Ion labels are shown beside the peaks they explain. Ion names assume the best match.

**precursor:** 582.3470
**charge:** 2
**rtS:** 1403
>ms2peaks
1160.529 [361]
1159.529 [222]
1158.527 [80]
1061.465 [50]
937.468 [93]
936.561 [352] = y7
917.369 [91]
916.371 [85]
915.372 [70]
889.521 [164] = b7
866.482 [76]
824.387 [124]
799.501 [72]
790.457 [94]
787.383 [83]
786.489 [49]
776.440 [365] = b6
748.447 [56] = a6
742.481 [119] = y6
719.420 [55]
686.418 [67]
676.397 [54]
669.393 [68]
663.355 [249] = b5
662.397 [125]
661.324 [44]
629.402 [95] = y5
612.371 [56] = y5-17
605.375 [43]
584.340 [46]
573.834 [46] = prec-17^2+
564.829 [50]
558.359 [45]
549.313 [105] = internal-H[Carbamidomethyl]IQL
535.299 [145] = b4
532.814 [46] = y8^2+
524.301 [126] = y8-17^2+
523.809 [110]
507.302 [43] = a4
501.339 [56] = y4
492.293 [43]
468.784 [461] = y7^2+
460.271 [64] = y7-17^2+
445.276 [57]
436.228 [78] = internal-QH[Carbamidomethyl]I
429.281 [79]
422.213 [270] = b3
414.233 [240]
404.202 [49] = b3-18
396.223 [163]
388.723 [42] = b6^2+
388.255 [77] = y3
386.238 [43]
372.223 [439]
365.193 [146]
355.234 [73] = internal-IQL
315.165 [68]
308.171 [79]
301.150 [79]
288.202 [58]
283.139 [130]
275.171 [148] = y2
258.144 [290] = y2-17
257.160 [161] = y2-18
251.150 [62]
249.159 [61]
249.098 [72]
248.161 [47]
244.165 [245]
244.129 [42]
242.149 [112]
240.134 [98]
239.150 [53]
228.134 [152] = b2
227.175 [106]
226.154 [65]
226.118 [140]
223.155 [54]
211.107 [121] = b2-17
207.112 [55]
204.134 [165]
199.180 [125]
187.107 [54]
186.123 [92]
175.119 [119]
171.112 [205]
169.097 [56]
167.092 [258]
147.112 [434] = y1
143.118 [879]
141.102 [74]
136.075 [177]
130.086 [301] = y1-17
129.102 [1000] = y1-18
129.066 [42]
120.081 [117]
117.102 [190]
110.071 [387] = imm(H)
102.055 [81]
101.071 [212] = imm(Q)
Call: VQH[Carbamidomethyl]IQLLQK
Estimated confidence: favoured
Other possibilities: -
Neutral mass: 1162.679 Da

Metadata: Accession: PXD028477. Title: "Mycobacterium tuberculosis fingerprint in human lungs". Species in the dataset: Homo sapiens and Mycobacterium tuberculosis H37Rv. Experimental condition: material: exhaled breath condensate; extract: total protein, trypsin digest. Digested with trypsin. Spectrometer: Q Exactive HF-X.